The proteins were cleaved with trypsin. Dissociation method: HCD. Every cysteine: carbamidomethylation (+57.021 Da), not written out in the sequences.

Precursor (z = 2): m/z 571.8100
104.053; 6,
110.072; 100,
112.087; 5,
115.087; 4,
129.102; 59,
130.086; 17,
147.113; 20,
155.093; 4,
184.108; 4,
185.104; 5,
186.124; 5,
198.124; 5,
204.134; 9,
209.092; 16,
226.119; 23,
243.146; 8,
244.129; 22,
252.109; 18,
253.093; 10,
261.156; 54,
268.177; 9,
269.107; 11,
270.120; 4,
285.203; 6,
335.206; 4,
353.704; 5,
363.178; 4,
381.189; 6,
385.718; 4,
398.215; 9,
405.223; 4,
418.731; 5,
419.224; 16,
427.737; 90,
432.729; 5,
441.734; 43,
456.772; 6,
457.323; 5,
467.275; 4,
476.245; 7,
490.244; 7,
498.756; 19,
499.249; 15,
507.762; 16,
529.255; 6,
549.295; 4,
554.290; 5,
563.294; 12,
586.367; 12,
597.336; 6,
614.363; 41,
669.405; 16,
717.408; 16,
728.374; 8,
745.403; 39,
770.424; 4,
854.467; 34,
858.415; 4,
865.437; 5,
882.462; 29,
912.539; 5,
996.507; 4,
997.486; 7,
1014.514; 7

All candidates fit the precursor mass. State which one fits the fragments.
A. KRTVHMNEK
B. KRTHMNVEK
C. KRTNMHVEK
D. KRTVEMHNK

Candidate D: KRTVEMHNK. The matched b and y ions number 7 for A, 7 for B, 7 for C and 14 for D.

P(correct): 99%
Assignments:
147.11,y(1)+
261.16,y(2)+
398.22,y(3)+
529.26,y(4)+
858.42,y(7)+
1014.51,y(8)+
507.76,y(8)++
285.20,b(2)+
614.36,b(5)+
745.40,b(6)+
882.46,b(7)+
441.73,b(7)++
996.51,b(8)+
498.76,b(8)++
129.10,y(1)-H2O+
130.09,y(1)-NH3+
243.15,y(2)-H2O+
244.13,y(2)-NH3+
381.19,y(3)-NH3+
997.49,y(8)-NH3+
499.25,y(8)-NH3++
268.18,b(2)-NH3+
597.34,b(5)-NH3+
728.37,b(6)-NH3+
865.44,b(7)-NH3+
432.73,b(7)-H2O++
490.24,b(8)-NH3++
586.37,a(5)+
717.41,a(6)+
854.47,a(7)+
563.29,p-NH3++
252.11,int HN
269.11,int MH
104.05,M immonium
110.07,H immonium
112.09,R-NH3 immonium